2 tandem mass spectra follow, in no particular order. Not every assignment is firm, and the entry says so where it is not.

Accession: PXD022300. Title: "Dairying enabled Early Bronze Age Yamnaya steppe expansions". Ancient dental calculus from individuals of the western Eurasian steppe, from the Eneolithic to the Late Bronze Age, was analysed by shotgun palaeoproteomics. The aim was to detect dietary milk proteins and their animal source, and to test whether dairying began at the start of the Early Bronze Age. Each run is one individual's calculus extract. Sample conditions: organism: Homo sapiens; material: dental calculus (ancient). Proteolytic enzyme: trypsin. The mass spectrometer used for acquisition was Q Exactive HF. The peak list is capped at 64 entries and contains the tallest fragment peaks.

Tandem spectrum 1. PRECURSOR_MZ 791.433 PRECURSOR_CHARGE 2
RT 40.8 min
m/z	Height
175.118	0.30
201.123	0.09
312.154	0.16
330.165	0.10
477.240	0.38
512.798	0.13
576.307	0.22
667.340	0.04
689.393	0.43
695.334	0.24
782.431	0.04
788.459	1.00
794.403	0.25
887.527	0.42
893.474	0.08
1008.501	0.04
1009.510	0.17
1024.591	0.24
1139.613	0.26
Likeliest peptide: LSEIDHVVLVGGSTR [99%]
Intensity explained: 96%
Matched peaks:
mz,ion
175.12,y1
477.24,y5
576.31,y6
689.39,y7
788.46,y8
887.53,y9
1024.59,y10
512.80,y10^2
1139.61,y11
201.12,b2
330.17,b3
695.33,b6
794.40,b7
893.47,b8
312.15,b3-H2O
667.34,a6
782.43,parent-H2O^2

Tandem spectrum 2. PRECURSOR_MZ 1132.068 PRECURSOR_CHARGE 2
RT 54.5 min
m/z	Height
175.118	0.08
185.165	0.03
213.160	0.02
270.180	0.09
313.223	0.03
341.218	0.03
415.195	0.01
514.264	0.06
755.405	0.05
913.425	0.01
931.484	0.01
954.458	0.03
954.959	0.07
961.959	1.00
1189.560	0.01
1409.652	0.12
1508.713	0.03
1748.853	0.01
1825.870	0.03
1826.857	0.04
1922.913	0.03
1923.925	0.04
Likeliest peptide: LVGAPPGYVGYEEGGQ[Deamidated]LTEAVR [80%]
Matched peaks:
mz,ion
175.12,y1
931.48,y9
1189.56,y11
1409.65,y13
1508.71,y14
1825.87,y17
913.43,y17^2
1922.91,y18
961.96,y18^2
213.16,b2
270.18,b3
341.22,b4
755.41,b8
185.17,a2
313.22,a4
415.20,int(PPGY)
514.26,int(PPGYV)
1923.93,y18 M+1